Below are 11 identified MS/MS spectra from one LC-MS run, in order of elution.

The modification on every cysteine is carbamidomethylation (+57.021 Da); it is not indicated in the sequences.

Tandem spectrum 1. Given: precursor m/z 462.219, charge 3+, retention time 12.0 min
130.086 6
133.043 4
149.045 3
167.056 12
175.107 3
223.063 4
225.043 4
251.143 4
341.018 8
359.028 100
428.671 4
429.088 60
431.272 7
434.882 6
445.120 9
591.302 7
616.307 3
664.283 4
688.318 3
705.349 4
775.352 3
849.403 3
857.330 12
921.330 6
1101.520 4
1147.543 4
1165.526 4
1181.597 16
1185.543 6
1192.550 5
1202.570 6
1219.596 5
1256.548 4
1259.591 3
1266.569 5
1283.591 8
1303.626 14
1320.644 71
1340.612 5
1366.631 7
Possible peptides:
#1 TTRSM[Oxidation]SNCQRK (confidence 0.90)
Monoisotopic mass: 1383.6347 Da
Matched intensity: 14%
Labelled peaks:
* 130.086 = y1-NH3
* 133.043 = C(cam) immonium
* 175.107 = a2
* 431.272 = y3
* 591.302 = y4
* 616.307 = b6-CH4SO
* 688.318 = y5-NH3
* 705.349 = y5
* 775.352 = y6-NH3
* 1165.526 = y9-NH3
* 1219.596 = y10-CH4SO
* 1266.569 = y10-NH3
* 1283.591 = y10

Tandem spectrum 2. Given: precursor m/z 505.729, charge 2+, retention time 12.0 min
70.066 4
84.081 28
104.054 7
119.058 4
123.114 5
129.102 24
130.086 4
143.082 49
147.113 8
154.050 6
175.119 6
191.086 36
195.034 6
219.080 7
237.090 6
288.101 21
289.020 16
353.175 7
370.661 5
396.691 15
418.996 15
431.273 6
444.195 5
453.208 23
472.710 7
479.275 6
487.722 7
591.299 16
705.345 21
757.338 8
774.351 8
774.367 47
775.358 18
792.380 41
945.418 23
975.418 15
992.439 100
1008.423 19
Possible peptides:
#1 SMSNCQRK (confidence 0.99)
Monoisotopic mass: 1009.4433 Da
Matched intensity: 51%
Labelled peaks:
* 84.081 = K-NH3 immonium
* 104.054 = M immonium
* 129.102 = y1-H2O
* 130.086 = y1-NH3
* 147.113 = y1
* 191.086 = a2
* 219.080 = b2
* 288.101 = b3-H2O
* 353.175 = y5(2+)
* 396.691 = y6(2+)
* 431.273 = y3
* 453.208 = y7-H2O(2+)
* 591.299 = y4
* 705.345 = y5
* 774.367 = y6-H2O
* 775.358 = y6-NH3
* 792.380 = y6

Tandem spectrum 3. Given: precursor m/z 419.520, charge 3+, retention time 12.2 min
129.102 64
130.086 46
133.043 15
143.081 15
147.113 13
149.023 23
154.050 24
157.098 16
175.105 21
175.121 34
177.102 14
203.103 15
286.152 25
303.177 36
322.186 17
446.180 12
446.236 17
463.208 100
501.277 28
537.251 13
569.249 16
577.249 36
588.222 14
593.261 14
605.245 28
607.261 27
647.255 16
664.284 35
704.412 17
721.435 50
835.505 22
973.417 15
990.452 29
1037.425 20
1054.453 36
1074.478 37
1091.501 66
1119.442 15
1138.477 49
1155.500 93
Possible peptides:
#1 TTRSM[Oxidation]SNCQR (confidence 0.99)
Monoisotopic mass: 1255.5398 Da
Matched intensity: 57%
Labelled peaks:
* 133.043 = C(cam) immonium
* 175.105 = a2
* 175.121 = y1
* 203.103 = b2
* 286.152 = y2-NH3
* 303.177 = y2
* 446.180 = y3-NH3
* 446.236 = b4
* 463.208 = y3
* 569.249 = y9-H2O(2+)
* 577.249 = y4
* 647.255 = y5-NH3
* 664.284 = y5
* 990.452 = y8-CH4SO
* 1037.425 = y8-NH3
* 1054.453 = y8
* 1091.501 = y9-CH4SO
* 1138.477 = y9-NH3
* 1155.500 = y9

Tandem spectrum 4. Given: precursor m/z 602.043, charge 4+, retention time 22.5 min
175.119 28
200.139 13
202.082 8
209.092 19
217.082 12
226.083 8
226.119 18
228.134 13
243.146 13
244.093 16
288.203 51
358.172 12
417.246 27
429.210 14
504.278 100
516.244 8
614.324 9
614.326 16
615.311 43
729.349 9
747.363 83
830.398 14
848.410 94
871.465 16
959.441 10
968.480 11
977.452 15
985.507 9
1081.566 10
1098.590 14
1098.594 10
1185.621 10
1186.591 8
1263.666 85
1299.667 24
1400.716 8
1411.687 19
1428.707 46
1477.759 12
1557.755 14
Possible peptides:
#1 NKDASKNLNLSNEETDQSEIR (confidence 0.99)
Monoisotopic mass: 2404.1466 Da
Matched intensity: 85%
Labelled peaks:
* 175.119 = y1
* 200.139 = internal-NL-CO
* 202.082 = internal-SN
* 217.082 = internal-TD
* 226.083 = internal-NE-H2O
* 226.119 = b2-NH3
* 228.134 = internal-NL
* 243.146 = b2
* 244.093 = internal-NE
* 288.203 = y2
* 358.172 = b3
* 417.246 = y3
* 429.210 = b4
* 504.278 = y4
* 516.244 = b5
* 614.326 = y5-H2O
* 615.311 = y5-NH3
* 729.349 = y6-H2O
* 747.363 = y6
* 830.398 = y7-H2O
* 848.410 = y7
* 871.465 = b8
* 959.441 = y8-H2O
* 968.480 = b9-NH3
* 977.452 = y8
* 985.507 = b9
* 1081.566 = b10-NH3
* 1098.590 = b10
* 1185.621 = b11
* 1299.667 = b12
* 1400.716 = a13
* 1411.687 = b13-NH3
* 1428.707 = b13
* 1557.755 = b14

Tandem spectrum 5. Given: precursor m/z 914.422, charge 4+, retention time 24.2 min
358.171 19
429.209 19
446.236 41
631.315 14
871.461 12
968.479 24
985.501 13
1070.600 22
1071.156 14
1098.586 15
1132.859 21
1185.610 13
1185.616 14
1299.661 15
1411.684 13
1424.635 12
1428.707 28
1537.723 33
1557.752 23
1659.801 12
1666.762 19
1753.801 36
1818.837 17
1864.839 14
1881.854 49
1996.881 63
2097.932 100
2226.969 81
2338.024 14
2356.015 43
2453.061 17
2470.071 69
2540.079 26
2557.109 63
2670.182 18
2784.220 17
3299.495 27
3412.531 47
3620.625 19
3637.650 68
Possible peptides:
#1 NKDASKNLNLSNEETDQSEIRMSGTCTGQPSSR (confidence 0.99)
Monoisotopic mass: 3653.6646 Da
Matched intensity: 82%
Labelled peaks:
* 358.171 = b3
* 429.209 = b4
* 446.236 = y4
* 631.315 = y6
* 871.461 = b8
* 968.479 = b9-NH3
* 985.501 = b9
* 1070.600 = a10
* 1098.586 = b10
* 1185.616 = b11
* 1299.661 = b12
* 1411.684 = b13-NH3
* 1424.635 = y13
* 1428.707 = b13
* 1537.723 = y14
* 1557.752 = b14
* 1666.762 = y15
* 1753.801 = y16
* 1864.839 = y17-NH3
* 1881.854 = y17
* 1996.881 = y18
* 2097.932 = y19
* 2226.969 = y20
* 2338.024 = y21-H2O
* 2356.015 = y21
* 2470.071 = y22
* 2540.079 = y23-NH3
* 2557.109 = y23
* 2670.182 = y24
* 2784.220 = y25
* 3412.531 = y31

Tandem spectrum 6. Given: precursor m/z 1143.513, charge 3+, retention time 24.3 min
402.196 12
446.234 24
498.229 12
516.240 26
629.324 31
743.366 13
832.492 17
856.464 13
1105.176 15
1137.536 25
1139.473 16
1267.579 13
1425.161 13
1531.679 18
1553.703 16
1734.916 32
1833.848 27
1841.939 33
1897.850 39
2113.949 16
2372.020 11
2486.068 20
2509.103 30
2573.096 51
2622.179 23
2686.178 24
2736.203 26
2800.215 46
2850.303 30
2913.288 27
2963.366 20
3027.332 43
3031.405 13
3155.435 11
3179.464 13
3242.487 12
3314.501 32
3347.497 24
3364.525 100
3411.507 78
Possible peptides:
#1 DASKNLNLSNEETDQSEIRM[Oxidation]SGTCTGQPSSR (confidence 0.90)
Monoisotopic mass: 3427.5216 Da
Matched intensity: 56%
Labelled peaks:
* 402.196 = b4
* 446.234 = y4
* 498.229 = b5-H2O
* 516.240 = b5
* 629.324 = b6
* 743.366 = b7
* 856.464 = b8
* 1105.176 = y30(3+)
* 1137.536 = b20-H2O(2+)
* 1531.679 = b14
* 1553.703 = y14
* 1833.848 = y17-CH4SO
* 1897.850 = y17
* 2113.949 = y19
* 2372.020 = y21
* 2486.068 = y22
* 2573.096 = y23
* 2622.179 = y24-CH4SO
* 2686.178 = y24
* 2736.203 = y25-CH4SO
* 2800.215 = y25
* 2913.288 = y26
* 3027.332 = y27
* 3155.435 = y28
* 3242.487 = y29

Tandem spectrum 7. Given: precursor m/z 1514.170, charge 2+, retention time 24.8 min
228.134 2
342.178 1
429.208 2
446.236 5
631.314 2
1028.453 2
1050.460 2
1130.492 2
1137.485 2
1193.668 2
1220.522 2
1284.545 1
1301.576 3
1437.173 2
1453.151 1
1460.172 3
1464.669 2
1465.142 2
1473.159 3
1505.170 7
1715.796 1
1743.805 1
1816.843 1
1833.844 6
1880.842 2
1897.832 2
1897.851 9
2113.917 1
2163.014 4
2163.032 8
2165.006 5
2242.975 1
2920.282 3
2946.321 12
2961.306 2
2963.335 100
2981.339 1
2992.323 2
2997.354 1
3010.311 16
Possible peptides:
#1 NLNLSNEETDQSEIRM[Oxidation]SGTCTGQPSSR (confidence 0.90)
Monoisotopic mass: 3026.3306 Da
Matched intensity: 22%
Labelled peaks:
* 228.134 = b2
* 342.178 = b3
* 429.208 = y4-NH3
* 446.236 = y4
* 631.314 = y6
* 1050.460 = y10
* 1130.492 = b10
* 1137.485 = y11
* 1220.522 = y12-CH4SO
* 1284.545 = y12
* 1505.170 = p-H2O(2+)
* 1743.805 = b15
* 1833.844 = y17-CH4SO
* 1880.842 = y17-NH3
* 1897.851 = y17
* 2113.917 = y19
* 2242.975 = y20

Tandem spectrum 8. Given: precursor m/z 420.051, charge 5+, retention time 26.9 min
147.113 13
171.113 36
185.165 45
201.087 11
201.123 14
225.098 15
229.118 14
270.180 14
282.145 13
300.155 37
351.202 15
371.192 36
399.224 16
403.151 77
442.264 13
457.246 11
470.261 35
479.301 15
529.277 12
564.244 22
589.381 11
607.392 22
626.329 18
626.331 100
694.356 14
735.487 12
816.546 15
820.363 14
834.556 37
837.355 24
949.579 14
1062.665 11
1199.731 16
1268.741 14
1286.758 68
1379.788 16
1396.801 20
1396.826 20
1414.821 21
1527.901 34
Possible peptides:
#1 VAVEAVIQSHLDVKKKGFK (confidence 0.99)
Monoisotopic mass: 2095.2154 Da
Matched intensity: 59%
Labelled peaks:
* 147.113 = y1
* 171.113 = b2
* 201.087 = internal-EA
* 201.123 = internal-VE-CO
* 225.098 = internal-SH
* 229.118 = internal-VE
* 270.180 = b3
* 282.145 = internal-AVE-H2O
* 300.155 = internal-AVE
* 351.202 = y3
* 371.192 = internal-AVEA
* 399.224 = b4
* 442.264 = a5
* 470.261 = b5
* 479.301 = y4
* 607.392 = y5
* 735.487 = y6
* 834.556 = y7
* 949.579 = y8
* 1062.665 = y9
* 1199.731 = y10
* 1268.741 = y11-H2O
* 1286.758 = y11
* 1396.801 = y12-H2O
* 1414.821 = y12
* 1527.901 = y13

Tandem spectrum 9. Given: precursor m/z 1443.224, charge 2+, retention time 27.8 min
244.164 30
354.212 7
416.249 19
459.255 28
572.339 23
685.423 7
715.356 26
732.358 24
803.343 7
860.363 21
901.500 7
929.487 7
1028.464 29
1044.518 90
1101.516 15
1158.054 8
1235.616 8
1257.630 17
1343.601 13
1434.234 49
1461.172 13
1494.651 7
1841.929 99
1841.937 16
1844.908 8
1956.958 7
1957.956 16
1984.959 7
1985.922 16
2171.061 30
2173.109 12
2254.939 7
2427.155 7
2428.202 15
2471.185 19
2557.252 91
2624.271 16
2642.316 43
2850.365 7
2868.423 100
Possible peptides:
#1 SLKSPSDTLDGRNENLQESEILSQPK (confidence 0.90)
Monoisotopic mass: 2884.4414 Da
Matched intensity: 57%
Labelled peaks:
* 244.164 = y2
* 354.212 = y3-H2O
* 416.249 = b4
* 459.255 = y4
* 572.339 = y5
* 685.423 = y6
* 715.356 = b7
* 901.500 = y8
* 929.487 = b9
* 1044.518 = b10
* 1235.616 = y22(2+)
* 1257.630 = b12
* 1434.234 = p-H2O(2+)
* 1841.937 = y16
* 1956.958 = y17
* 1957.956 = y17 13C
* 1984.959 = b18
* 2171.061 = y19
* 2427.155 = b22
* 2557.252 = y23
* 2624.271 = b24-H2O
* 2642.316 = b24

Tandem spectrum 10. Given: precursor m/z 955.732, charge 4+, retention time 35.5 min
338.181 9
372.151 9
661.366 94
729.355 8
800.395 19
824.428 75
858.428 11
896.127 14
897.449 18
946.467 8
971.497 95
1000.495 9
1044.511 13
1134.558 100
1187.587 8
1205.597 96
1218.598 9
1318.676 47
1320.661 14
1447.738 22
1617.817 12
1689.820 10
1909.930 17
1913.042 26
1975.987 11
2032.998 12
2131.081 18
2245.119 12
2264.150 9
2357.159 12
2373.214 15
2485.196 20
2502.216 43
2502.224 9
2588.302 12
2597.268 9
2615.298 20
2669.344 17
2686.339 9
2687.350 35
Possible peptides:
#1 LHSMKEGIHAQQKEPM[Oxidation]IGVNQELAYFYPELFR (confidence 0.85)
#2 anything else (confidence 0.15)
Monoisotopic mass: 3818.8913 Da
Matched intensity: 75%
Labelled peaks:
* 338.181 = b3
* 372.151 = internal-NQE
* 661.366 = y5
* 800.395 = b14-H2O(2+)
* 824.428 = y6
* 896.127 = b24(3+)
* 971.497 = y7
* 1044.511 = y17-H2O(2+)
* 1134.558 = y8
* 1187.587 = y9-H2O
* 1205.597 = y9
* 1318.676 = y10
* 1447.738 = y11
* 1617.817 = b14
* 1689.820 = y13
* 2131.081 = b19
* 2245.119 = b20
* 2485.196 = b22-NH3
* 2502.224 = b22
* 2588.302 = y21
* 2597.268 = b23-H2O
* 2615.298 = b23
* 2669.344 = b24-NH3
* 2686.339 = b24

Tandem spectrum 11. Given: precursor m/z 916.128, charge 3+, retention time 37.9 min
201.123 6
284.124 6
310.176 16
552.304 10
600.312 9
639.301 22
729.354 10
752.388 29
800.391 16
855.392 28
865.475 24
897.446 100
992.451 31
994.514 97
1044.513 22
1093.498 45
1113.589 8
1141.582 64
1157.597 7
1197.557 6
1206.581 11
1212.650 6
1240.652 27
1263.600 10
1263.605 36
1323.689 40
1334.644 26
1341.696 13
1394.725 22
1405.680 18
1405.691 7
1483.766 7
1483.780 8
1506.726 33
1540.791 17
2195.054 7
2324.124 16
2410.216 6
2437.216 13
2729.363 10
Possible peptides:
#1 RDHMVLLEFVTAAGITHGMDELYK (confidence 0.99)
Monoisotopic mass: 2745.3618 Da
Matched intensity: 75%
Labelled peaks:
* 201.123 = internal-VT
* 310.176 = y2
* 552.304 = y4
* 639.301 = b5
* 752.388 = b6
* 855.392 = y7
* 865.475 = b7
* 992.451 = y8
* 994.514 = b8
* 1093.498 = y9
* 1113.589 = a9
* 1141.582 = b9
* 1206.581 = y10
* 1212.650 = a10
* 1240.652 = b10
* 1263.605 = y11
* 1323.689 = b11-H2O
* 1334.644 = y12
* 1341.696 = b11
* 1394.725 = b12-H2O
* 1405.680 = y13
* 1483.766 = b13
* 1506.726 = y14
* 1540.791 = b14
* 2324.124 = b21
* 2437.216 = b22

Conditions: The sample is from Homo sapiens. Protease: trypsin. Spectra from Q Exactive, fragmentation method HCD.